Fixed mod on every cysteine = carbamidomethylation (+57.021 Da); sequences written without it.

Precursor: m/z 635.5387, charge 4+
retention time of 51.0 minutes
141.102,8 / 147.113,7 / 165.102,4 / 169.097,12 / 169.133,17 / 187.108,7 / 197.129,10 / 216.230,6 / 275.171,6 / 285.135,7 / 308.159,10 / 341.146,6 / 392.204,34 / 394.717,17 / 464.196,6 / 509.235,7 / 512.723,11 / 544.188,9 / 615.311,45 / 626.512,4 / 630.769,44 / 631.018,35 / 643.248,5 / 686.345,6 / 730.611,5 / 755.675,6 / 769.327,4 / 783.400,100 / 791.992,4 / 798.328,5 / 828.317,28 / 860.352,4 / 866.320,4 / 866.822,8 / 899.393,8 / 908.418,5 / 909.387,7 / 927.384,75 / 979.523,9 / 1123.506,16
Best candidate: FQSSHHPSDMTSLDQYVERM[Oxidation]K, 0.35 or FQSSHHPSDM[Oxidation]TSLDQYVERMK, 0.25 or anything else, 0.40
Same sequence; the site is what is uncertain.
Measured neutral mass: 2538.126 Da
Matched peaks under the best match: y1 = 147.113; b8 = 908.418; b19(2+) = 1123.506
Likely interfering peptide: FHPDTDDVPVPAPAGDQK, charge 3, m/z 635.97; its peaks: y2 = 275.171; b2 = 285.135; y6 = 615.311; y7 = 686.345; y8 = 783.400; b7 = 828.317; b8 = 927.384; y10 = 979.523

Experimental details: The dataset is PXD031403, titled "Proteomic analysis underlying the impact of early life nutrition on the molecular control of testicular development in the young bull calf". The sample is from Bos taurus. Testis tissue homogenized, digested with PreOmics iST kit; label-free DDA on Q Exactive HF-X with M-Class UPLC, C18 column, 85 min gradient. Experimental condition: material: testes parenchyma. The enzyme used for digestion was trypsin. Precursors were fragmented using HCD.